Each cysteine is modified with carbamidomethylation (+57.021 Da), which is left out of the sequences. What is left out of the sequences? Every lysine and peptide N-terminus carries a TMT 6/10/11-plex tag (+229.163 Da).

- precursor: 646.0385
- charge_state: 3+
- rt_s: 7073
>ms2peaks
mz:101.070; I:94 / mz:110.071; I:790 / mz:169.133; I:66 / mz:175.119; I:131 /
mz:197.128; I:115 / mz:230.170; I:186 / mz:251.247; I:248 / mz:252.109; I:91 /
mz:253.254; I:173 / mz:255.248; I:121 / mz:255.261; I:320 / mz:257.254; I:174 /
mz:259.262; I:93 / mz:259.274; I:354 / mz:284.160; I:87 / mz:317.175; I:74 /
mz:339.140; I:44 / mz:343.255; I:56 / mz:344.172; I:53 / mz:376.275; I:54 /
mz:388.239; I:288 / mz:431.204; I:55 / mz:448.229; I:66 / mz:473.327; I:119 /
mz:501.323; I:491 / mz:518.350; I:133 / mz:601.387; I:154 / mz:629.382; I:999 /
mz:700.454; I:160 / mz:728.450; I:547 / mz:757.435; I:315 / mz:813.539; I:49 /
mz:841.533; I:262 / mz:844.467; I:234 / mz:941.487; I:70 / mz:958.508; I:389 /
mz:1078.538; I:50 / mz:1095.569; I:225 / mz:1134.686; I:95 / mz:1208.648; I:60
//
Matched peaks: y1 +R at 175.119; y3 +SW at 448.229; y6 +PVI at 757.435; y7 +S at 844.467; y8 +N at 958.508; y9 +H at 1095.569; y10 +L at 1208.648; b2 +GT at 388.239; b3 +I at 501.323; b4 +Q at 629.382; b5 +V at 728.450; b6 +L at 841.533; y2-NH3 at 344.172; y3-NH3 at 431.204; y8-NH3 at 941.487; y9-NH3 at 1078.538; a3 at 473.327; a4 at 601.387; a5 at 700.454; a6 at 813.539; int(PV-CO) at 169.133; int(PV) at 197.128; int(HN) at 252.109; int(SPV) at 284.160; int(HNS) at 339.140; imm Q at 101.070; imm H at 110.071; intact tag at 230.170
Interpretation: GTIQVLHNSPVISWR
How sure: confident
Chemical formula: C85[13C]4H143N24[15N]O23
Error: +2.2 ppm
Matched intensity: 77%
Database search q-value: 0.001
Protein: Integrin alpha 8 (MGAL_10B061262, A0A8B6HS10)
Species: Mytilus galloprovincialis
Observed mass: 1935.094 Da

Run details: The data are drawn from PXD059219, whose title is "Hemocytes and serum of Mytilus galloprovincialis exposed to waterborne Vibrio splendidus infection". In terms of species, the sample is from Mytilus galloprovincialis. enzyme=trypsin. Mass spectrometer used: LTQ Orbitrap Elite.